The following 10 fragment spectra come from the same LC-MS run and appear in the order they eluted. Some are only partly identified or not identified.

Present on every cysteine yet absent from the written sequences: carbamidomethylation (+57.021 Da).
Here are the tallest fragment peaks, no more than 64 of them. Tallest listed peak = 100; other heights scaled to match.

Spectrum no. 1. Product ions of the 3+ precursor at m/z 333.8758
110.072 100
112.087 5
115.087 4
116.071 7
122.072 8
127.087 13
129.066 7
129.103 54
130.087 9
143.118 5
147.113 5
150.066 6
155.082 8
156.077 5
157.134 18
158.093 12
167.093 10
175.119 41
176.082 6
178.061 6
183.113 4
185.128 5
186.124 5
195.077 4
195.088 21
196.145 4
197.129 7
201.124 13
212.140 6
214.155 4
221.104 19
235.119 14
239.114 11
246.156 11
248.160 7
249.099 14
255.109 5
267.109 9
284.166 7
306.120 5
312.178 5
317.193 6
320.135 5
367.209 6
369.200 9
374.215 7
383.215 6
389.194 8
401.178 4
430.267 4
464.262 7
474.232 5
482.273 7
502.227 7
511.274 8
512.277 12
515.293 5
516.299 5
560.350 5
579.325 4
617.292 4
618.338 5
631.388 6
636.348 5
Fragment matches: nothing assigned
Rank 1: unassigned

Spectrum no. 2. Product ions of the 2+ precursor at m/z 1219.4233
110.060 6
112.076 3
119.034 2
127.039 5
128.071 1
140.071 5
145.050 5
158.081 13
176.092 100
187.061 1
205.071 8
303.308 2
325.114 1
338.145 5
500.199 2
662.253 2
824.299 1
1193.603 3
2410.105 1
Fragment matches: nothing assigned
Rank 1: no peptide assigned

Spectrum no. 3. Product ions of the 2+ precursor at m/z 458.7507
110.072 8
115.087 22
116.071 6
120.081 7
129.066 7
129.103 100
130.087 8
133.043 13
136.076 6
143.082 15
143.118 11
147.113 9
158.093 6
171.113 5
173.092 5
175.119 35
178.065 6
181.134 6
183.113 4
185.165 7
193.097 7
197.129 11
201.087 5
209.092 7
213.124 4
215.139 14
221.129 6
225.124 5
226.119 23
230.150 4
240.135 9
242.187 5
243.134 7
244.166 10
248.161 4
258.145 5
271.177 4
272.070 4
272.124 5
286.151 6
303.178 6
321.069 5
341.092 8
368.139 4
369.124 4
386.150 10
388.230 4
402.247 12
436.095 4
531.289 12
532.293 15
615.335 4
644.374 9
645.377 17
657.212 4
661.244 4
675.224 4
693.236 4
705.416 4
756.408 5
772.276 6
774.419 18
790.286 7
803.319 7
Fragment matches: nothing assigned
Rank 1: none found

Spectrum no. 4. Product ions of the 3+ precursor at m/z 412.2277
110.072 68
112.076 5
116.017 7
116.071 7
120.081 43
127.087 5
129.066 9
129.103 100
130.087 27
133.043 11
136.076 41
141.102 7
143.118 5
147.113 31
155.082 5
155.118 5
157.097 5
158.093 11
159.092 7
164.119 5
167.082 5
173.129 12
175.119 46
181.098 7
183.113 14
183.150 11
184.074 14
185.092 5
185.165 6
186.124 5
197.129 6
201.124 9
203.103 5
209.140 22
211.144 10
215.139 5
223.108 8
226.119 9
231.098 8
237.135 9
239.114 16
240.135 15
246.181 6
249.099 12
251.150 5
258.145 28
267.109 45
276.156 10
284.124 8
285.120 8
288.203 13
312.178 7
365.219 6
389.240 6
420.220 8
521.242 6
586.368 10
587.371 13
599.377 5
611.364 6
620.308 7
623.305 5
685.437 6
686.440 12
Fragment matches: nothing assigned
Rank 1: no peptide assigned

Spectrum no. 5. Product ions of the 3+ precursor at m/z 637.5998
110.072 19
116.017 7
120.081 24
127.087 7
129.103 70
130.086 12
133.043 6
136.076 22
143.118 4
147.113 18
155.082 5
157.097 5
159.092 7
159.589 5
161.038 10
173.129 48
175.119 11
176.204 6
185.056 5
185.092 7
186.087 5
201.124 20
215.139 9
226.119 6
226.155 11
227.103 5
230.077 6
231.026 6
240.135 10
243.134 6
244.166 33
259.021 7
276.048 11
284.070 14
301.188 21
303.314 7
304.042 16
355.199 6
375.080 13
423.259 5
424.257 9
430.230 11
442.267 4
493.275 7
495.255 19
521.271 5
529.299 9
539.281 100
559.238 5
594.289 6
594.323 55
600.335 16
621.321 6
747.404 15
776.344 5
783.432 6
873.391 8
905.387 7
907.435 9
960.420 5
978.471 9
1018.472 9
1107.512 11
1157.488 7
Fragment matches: nothing assigned
Rank 1: unassigned

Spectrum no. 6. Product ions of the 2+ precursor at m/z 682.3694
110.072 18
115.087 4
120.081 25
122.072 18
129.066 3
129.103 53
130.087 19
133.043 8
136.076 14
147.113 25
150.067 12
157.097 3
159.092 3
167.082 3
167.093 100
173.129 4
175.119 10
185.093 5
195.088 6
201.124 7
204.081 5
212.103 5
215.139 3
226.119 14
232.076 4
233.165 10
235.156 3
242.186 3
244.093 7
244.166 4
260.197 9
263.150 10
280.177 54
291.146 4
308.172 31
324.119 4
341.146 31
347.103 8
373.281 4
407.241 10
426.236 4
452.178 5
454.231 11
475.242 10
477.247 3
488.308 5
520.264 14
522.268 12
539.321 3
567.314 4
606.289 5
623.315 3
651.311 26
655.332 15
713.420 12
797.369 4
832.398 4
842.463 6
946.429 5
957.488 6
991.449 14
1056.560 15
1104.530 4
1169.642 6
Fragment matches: nothing assigned
Rank 1: no confident match

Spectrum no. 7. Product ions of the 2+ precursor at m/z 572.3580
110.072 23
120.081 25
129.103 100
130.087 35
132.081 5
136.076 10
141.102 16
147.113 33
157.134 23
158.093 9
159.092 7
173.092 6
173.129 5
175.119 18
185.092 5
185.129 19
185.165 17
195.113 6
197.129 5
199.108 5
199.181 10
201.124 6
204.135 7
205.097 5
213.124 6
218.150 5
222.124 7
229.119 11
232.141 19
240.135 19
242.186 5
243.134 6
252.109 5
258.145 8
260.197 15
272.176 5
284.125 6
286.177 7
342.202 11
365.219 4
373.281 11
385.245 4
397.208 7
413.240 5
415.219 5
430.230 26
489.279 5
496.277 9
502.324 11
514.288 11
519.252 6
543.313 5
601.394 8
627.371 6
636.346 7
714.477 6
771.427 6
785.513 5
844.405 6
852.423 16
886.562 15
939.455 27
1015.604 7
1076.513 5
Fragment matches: nothing assigned
Rank 1: no confident match

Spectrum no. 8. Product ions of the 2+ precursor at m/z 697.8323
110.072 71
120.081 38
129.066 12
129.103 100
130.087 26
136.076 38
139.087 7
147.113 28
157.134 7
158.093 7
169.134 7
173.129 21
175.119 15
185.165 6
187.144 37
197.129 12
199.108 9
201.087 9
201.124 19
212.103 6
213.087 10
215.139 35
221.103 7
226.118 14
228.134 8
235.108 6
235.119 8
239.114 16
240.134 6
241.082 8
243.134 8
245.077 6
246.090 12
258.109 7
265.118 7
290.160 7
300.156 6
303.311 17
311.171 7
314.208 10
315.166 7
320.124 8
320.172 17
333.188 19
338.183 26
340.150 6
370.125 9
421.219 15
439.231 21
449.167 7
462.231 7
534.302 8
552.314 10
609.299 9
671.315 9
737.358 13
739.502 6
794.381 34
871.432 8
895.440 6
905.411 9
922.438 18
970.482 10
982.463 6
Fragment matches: nothing assigned
Rank 1: none found

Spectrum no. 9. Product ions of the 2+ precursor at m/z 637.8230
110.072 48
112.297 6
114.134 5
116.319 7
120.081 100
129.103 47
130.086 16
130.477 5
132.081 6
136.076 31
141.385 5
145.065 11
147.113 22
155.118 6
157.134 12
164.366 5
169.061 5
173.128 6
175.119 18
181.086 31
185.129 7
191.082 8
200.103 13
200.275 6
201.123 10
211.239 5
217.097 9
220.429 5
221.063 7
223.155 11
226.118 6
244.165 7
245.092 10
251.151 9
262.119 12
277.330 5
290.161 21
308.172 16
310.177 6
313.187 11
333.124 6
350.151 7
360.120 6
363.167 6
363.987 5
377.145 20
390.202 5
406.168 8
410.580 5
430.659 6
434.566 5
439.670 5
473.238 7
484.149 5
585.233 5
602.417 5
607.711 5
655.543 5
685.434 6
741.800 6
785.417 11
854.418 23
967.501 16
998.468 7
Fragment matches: 120.081: F immonium, 129.103: y1-H2O, 130.086: y1-NH3, 136.076: Y immonium, 147.113: y1, 245.092: b2-NH3, 262.119: b2, 310.177: y2, 313.187: LAQ internal, 360.120: b3-NH3, 363.167: AQY internal, 377.145: b3, 473.238: y3, 785.417: y6
Rank 1: FNDILAQYYK
Confidence in the match: moderate, 80%

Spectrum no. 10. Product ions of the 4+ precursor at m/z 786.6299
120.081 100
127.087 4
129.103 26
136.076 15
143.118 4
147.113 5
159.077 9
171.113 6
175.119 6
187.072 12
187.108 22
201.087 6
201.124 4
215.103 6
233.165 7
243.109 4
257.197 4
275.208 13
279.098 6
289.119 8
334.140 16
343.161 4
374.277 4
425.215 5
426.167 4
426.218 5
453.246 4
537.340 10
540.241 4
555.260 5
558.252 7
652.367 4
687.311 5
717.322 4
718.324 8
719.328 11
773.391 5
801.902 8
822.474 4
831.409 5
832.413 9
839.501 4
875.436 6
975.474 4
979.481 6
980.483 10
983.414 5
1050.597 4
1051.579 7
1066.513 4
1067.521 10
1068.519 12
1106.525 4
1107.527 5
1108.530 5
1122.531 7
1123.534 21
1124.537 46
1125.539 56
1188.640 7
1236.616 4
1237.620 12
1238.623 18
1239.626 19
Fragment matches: nothing assigned
Rank 1: no confident match

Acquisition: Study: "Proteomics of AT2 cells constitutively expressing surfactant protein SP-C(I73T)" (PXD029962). This one is from Mus musculus. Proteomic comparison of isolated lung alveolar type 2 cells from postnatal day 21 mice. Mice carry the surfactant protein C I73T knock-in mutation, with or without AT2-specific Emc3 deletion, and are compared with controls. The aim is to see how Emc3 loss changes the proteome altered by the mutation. AT2 cells isolated, proteins extracted by MPLEx, reduced, alkylated, trypsin digested, C18 desalted; nanoLC (70 cm C18) on Q Exactive HF-X, data-dependent HCD, label-free. Digest: trypsin. Fragmentation | HCD.